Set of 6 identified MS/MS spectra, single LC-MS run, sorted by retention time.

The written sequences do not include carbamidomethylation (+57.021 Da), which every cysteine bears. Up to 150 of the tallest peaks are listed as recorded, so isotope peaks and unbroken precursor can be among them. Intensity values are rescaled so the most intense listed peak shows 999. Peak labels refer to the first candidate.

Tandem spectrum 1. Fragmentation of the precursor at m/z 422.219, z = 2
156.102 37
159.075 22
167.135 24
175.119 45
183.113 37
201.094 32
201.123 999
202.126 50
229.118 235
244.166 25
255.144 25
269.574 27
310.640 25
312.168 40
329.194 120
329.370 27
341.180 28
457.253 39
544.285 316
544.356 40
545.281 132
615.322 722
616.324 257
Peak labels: 175.119 y1, 329.194 y3, 457.253 y4, 544.285 y5, 615.322 y6, 229.118 b2, 255.144 y2-NH3, 312.168 y3-NH3, 201.123 a2, 159.075 internal-AS, 202.126 a2 isotope, 616.324 y6 isotope
ID: DLASQGPR [99%]
Bonds covered: 5 of 7; Protein match: DUF4079 domain-containing protein (THAPSDRAFT_33701, B8BZ55); Order not shown by the fragments: D1-L2, G6-P7

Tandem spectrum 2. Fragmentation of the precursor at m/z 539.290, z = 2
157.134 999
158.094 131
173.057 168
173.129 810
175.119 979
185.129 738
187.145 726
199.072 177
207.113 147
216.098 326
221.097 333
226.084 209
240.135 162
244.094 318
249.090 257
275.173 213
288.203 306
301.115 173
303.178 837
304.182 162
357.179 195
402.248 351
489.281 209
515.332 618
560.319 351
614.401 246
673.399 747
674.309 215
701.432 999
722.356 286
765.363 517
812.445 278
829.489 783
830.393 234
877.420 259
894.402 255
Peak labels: 175.119 y1, 303.178 y2, 402.248 y3, 515.332 y4, 614.401 y5, 701.432 y6, 829.489 y7, 249.090 b2, 158.094 y1-NH3, 221.097 a2, 304.182 y2 isotope
ID: M[Oxidation]TQSVLVQR [99%]
Bonds covered: 7 of 8; Protein match: Cation transporting ATPase (THAPSDRAFT_264004, B8CBD0); Order not shown by the fragments: M1-T2

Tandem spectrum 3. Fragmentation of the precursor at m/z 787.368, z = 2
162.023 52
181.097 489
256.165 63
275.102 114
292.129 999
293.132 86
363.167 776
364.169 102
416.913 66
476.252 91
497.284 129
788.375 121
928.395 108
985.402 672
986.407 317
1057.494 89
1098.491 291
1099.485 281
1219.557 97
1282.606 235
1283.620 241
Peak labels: 928.395 y8, 985.402 y9, 1098.491 y10, 1282.606 y12, 292.129 b2, 363.167 b3, 476.252 b4, 275.102 b2-NH3, 293.132 b2 isotope, 364.169 b3 isotope, 986.407 y9 isotope, 1099.485 y10 isotope, 1283.620 y12 isotope
ID: YQALLGSGCNAYEK [90%]
Bonds covered: 5 of 13; Protein match: Ca2+-dependent membrane-binding protein annexin (THAPSDRAFT_268316, B8BV10); Order not shown by the fragments: Y1-Q2, S7-K14

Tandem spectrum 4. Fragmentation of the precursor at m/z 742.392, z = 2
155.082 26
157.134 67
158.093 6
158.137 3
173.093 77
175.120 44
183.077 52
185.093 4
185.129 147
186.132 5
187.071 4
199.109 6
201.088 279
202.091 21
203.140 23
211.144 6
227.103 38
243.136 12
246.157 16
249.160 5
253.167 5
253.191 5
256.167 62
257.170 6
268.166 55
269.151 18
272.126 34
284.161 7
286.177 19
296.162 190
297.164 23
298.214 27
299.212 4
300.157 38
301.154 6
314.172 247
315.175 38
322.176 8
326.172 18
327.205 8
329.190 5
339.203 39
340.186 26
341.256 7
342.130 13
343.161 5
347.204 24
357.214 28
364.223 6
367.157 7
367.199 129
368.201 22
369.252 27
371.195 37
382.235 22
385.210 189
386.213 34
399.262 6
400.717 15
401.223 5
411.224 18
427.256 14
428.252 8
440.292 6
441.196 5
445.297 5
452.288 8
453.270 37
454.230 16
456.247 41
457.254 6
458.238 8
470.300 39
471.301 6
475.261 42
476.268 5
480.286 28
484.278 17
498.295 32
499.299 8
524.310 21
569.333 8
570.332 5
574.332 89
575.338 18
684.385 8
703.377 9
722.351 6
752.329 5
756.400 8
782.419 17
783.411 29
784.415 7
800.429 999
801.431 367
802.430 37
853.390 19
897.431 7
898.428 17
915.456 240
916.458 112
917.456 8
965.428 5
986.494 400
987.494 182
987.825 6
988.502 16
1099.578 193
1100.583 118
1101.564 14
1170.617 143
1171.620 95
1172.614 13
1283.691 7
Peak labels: 175.120 y1, 246.157 y2, 347.204 y3, 475.261 y4, 574.332 y5, 703.377 y6, 800.429 y7, 400.717 y7++, 915.456 y8, 986.494 y9, 1099.578 y10, 1170.617 y11, 1283.691 y12, 201.088 b2, 314.172 b3, 385.210 b4, 498.295 b5, 569.333 b6, 158.093 y1-NH3, 329.190 y3-H2O, 457.254 y4-H2O, 782.419 y7-H2O, 898.428 y8-NH3, 183.077 b2-H2O, 296.162 b3-H2O, 367.199 b4-H2O, 480.286 b5-H2O, 173.093 a2, 286.177 a3, 357.214 a4, 470.300 a5, 157.134 internal-AL-CO, 185.129 internal-AL, 187.071 internal-AD, 199.109 internal-PE-CO, 227.103 internal-PE, 256.167 internal-ALA, 298.214 internal-LAL, 300.157 internal-LAD, 301.154 internal-QTA, 326.172 internal-PEV, 342.130 internal-DPE, 369.252 internal-ALAL, 371.195 internal-ALAD, 441.196 internal-DPEV, 454.230 internal-PEVQ, 158.137 internal-AL-CO isotope, 186.132 internal-AL isotope, 202.091 b2 isotope, 257.170 internal-ALA isotope, 297.164 b3-H2O isotope, 315.175 b3 isotope, 368.201 b4-H2O isotope, 386.213 b4 isotope, 471.301 a5 isotope, 476.268 y4 isotope, 499.299 b5 isotope, 570.332 b6 isotope, 575.338 y5 isotope, 801.431 y7 isotope, 802.430 y7 2nd isotope, 916.458 y8 isotope, 917.456 y8 2nd isotope, 987.494 y9 isotope, 988.502 y9 2nd isotope, 1100.583 y10 isotope, 1171.620 y11 isotope, 1172.614 y11 2nd isotope
ID: EALALADPEVQTAR [99%]
Bonds covered: 12 of 13; Protein match: Ubiquinol-cytochrome-c reductase-like protein (THAPSDRAFT_261904, B8BYS9); Order not shown by the fragments: E1-A2

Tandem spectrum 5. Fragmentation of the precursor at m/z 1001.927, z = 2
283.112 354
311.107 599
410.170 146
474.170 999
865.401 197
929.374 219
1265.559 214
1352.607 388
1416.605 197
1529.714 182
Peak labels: 929.374 y8, 1416.605 y13, 1529.714 y14, 311.107 b2, 474.170 b3, 1352.607 y13-CH4SO, 410.170 b3-CH4SO, 283.112 a2
ID: M[Oxidation]YYLSADLTGQSYDM[Oxidation]GR [90%]
Bonds covered: 4 of 16; Protein match: Uncharacterized protein (THAPSDRAFT_22483, B8C0M3); Order not shown by the fragments: M1-Y2, S5-T9, G10-R17

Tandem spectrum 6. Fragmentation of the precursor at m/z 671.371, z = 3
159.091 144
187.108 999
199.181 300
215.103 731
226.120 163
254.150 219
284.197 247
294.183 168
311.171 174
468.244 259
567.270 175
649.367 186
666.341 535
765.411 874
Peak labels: 294.183 y2, 567.270 y5, 666.341 y6, 765.411 y7, 215.103 b2, 468.244 b5-H2O, 187.108 a2, 226.120 internal-PAG, 254.150 internal-GPV, 311.171 internal-PVN
ID: DVLSALPAGPVNIVVSDAFK [90%]
Bonds covered: 5 of 19; Protein match: PDZ domain-containing protein (THAPSDRAFT_21595, B8BWS4); Order not shown by the fragments: D1-V2, L3-I13, S16-A18, F19-K20

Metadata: The study asks how marine diatoms respond at the proteome level to scarce zinc and cobalt, and identifies two Zn/Co responsive proteins (ZCRP-A and ZCRP-B). In this dataset, Thalassiosira pseudonana cultures grown with added zinc (no cobalt) or with a range of added cobalt (no zinc) were analysed by label-free global proteomics. Experimental condition: organism: Thalassiosira pseudonana; strain: CCMP1335; material: whole cells; treatment: cobalt added (no zinc); time: log phase; medium: EDTA-buffered trace metal seawater medium. Digest: trypsin. Mass spectrometer: Q Exactive.